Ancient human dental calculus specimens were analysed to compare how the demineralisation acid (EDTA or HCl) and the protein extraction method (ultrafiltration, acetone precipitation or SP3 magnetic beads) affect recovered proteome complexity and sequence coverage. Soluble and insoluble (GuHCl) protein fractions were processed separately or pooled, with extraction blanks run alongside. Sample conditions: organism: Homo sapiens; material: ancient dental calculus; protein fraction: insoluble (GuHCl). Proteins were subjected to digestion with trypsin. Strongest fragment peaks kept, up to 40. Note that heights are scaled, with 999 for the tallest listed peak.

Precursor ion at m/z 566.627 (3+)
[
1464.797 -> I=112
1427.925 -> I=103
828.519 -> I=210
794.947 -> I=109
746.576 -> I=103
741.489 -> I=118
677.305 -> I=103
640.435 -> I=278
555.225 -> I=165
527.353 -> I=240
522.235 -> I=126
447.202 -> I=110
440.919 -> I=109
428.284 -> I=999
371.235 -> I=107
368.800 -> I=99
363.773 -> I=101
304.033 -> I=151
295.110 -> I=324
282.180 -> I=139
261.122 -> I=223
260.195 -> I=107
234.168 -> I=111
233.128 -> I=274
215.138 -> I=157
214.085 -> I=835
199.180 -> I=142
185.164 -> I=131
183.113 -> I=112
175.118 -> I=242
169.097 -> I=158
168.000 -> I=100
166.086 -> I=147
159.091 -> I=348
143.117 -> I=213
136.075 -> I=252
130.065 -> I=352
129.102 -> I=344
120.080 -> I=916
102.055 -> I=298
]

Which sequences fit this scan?
  FM[Oxidation]PYWESTLVPAIK (99%)

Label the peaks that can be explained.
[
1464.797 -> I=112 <?>
1427.925 -> I=103 <?>
828.519 -> I=210 <y8>
794.947 -> I=109 <?>
746.576 -> I=103 <?>
741.489 -> I=118 <y7>
677.305 -> I=103 <b5-CH4SO>
640.435 -> I=278 <y6>
555.225 -> I=165 <b4>
527.353 -> I=240 <y5>
522.235 -> I=126 <?>
447.202 -> I=110 <internal PYW>
440.919 -> I=109 <?>
428.284 -> I=999 <y4>
371.235 -> I=107 <?>
368.800 -> I=99 <?>
363.773 -> I=101 <?>
304.033 -> I=151 <?>
295.110 -> I=324 <b2>
282.180 -> I=139 <internal PAI>
261.122 -> I=223 <internal PY>
260.195 -> I=107 <y2>
234.168 -> I=111 <?>
233.128 -> I=274 <internal PY-CO>
215.138 -> I=157 <internal TL>
214.085 -> I=835 <?>
199.180 -> I=142 <?>
185.164 -> I=131 <?>
183.113 -> I=112 <?>
175.118 -> I=242 <?>
169.097 -> I=158 <internal PA>
168.000 -> I=100 <?>
166.086 -> I=147 <?>
159.091 -> I=348 <imm. W>
143.117 -> I=213 <?>
136.075 -> I=252 <imm. Y>
130.065 -> I=352 <?>
129.102 -> I=344 <y1-H2O>
120.080 -> I=916 <imm. F>
102.055 -> I=298 <imm. E>
]

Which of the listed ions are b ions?
b2 and b4.

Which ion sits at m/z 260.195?
It is y2 at m/z 260.195: the last 2 residues (IK), charge 1+.